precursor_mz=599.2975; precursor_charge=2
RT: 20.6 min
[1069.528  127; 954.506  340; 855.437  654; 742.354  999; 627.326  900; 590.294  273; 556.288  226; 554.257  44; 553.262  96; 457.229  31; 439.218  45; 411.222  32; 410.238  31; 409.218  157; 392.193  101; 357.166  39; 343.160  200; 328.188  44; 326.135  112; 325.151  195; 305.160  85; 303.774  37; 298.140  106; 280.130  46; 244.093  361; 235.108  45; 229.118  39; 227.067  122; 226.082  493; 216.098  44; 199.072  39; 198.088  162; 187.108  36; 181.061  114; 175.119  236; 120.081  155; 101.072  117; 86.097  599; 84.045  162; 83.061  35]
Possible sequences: {"QDVLDAFSFR": "99%"}
PTMs: none | Theoretical neutral mass: 1196.5826 Da | Error: -1.8 ppm | Share of listed intensity explained: 90% | Bond coverage: 8 of 9 | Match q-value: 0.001 | Precursor neutral mass: 1196.580 Da | Residues whose order the peaks leave open: S8-F9
Assignments: y1 at 175.119; y3 at 409.218; y4 at 556.288; y5 at 627.326; y6 at 742.354; y7 at 855.437; y8 at 954.506; y9 at 1069.528; b2 at 244.093; b3 at 343.160; y2-NH3 at 305.160; y3-NH3 at 392.193; b2-H2O at 226.082; b2-NH3 at 227.067; b3-H2O at 325.151; b3-NH3 at 326.135; b4-NH3 at 439.218; b5-H2O at 553.262; a1 at 101.072; a2 at 216.098; precursor-H2O^2 at 590.294; LD internal at 229.118; FS internal at 235.108; DVL internal at 328.188; imm(Q-NH3) at 84.045; imm(L/I) at 86.097; imm(F) at 120.081

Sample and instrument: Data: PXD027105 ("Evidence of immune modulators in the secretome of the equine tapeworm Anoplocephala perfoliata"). Adult equine tapeworms were maintained in vitro and their secretome was fractionated by size exclusion chromatography into extracellular vesicles (EVs) and EV-depleted excretory-secretory products (ESP). Proteomics profiled whole EVs, trypsin-shaved EV surface proteins and EV-depleted ESP to identify putative immune modulators, searched against a new de novo transcriptome. Culture supernatant (DMEM, 39 °C, 5 h) centrifuged, filtered, concentrated, SEC-purified into EVs and EV-depleted ESP; EV surface shaved with trypsin (gel-free); EVs/ESP run on 1D SDS-PAGE, gel slices in-gel digested; nanoLC-MS/MS on Q Exactive HF. Experimental condition: organism: Anoplocephala perfoliata; material: excretory-secretory products (culture supernatant of adult worms); medium: supplemented DMEM; time: 5 h in vitro maintenance. Protein cleavage by trypsin. The measurements were made on Q Exactive HF.